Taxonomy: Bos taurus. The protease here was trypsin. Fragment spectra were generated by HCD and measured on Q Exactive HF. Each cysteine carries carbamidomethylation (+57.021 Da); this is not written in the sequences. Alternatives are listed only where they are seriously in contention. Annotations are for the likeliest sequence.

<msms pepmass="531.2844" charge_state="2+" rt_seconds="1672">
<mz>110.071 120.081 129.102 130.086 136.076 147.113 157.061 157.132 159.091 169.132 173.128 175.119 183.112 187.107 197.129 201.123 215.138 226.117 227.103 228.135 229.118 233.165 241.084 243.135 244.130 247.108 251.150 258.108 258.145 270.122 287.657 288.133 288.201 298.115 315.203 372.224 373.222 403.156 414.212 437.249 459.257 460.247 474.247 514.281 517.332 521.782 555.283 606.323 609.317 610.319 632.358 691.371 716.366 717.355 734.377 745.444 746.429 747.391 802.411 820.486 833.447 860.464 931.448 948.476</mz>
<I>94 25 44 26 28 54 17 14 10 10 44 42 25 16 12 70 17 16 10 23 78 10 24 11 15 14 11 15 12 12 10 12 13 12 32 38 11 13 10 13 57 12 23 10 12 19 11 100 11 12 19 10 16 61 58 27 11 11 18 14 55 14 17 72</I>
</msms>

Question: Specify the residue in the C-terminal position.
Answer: Lysine (K)

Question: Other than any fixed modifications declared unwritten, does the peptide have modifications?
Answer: No modification to report.

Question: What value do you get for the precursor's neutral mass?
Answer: That works out to 1060.554 Da: (m/z − 1.00728) × 2.

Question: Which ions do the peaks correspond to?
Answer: 120.081 -> imm F, 129.102 -> y_1-18, 130.086 -> y_1-17, 147.113 -> y_1, 201.123 -> a_2, 226.117 -> GPA internal, 228.135 -> VQ internal, 229.118 -> b_2, 315.203 -> y_3, 372.224 -> y_4, 459.257 -> y_5, 606.323 -> y_6, 716.366 -> y_7-18, 717.355 -> y_7-17, 734.377 -> y_7, 833.447 -> y_8, 931.448 -> y_9-17, 948.476 -> y_9

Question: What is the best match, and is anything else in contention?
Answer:
1. LDVQFSGPAK [0.99]

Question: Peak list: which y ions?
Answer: y1, y3, y4, y5, y6, y7, y8 and y9.

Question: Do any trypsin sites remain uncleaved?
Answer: It has none.

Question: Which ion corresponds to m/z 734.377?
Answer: Ion: y_7. m/z: 734.377. Corresponds to the last 7 residues (QFSGPAK), charge 1+.